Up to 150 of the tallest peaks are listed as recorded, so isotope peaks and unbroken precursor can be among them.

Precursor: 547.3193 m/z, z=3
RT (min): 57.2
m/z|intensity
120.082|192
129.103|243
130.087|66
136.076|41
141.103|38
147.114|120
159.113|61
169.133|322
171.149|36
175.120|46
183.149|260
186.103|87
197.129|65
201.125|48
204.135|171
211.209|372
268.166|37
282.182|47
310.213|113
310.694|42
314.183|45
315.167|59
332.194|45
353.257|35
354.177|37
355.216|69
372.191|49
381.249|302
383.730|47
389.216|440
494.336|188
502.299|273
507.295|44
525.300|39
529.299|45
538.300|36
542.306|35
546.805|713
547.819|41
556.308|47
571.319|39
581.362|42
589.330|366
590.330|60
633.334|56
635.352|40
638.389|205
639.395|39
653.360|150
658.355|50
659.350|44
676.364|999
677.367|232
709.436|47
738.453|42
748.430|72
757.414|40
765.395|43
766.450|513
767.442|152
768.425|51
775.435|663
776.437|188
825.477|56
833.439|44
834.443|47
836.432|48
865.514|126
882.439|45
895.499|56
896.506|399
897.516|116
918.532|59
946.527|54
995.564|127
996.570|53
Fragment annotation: 147.114 -> y1 | 204.135 -> y2 | 332.194 -> y3 | 389.216 -> y4 | 502.299 -> y5 | 589.330 -> y6 | 676.364 -> y7 | 775.435 -> y8 | 310.213 -> b3 | 381.249 -> b4 | 494.336 -> b5 | 581.362 -> b6 | 638.389 -> b7 | 709.436 -> b8 | 766.450 -> b9 | 865.514 -> b10 | 129.103 -> y1-H2O | 130.087 -> y1-NH3 | 314.183 -> y3-H2O | 315.167 -> y3-NH3 | 372.191 -> y4-NH3 | 571.319 -> y6-H2O | 658.355 -> y7-H2O | 757.414 -> y8-H2O | 748.430 -> b9-H2O | 183.149 -> a2 | 353.257 -> a4 | 738.453 -> a9 | 201.125 -> int. IS | 590.330 -> y6 13C | 639.395 -> b7 13C | 677.367 -> y7 13C | 776.437 -> y8 13C
Rank 1: PIVAISGAGVVSSLGQGK, 99%
Molecular formula: C72H126N20O23
Calculated mass: 1638.9305 Da
Share of listed intensity explained: 60%
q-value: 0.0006
Observed mass: 1638.936 Da

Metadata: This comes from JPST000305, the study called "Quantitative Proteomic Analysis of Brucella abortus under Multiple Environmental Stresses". The sample was obtained from Brucella abortus. Sample details: strain: 104-M; material: cells. The sample was digested using trypsin. The mass spectrometer was Q Exactive.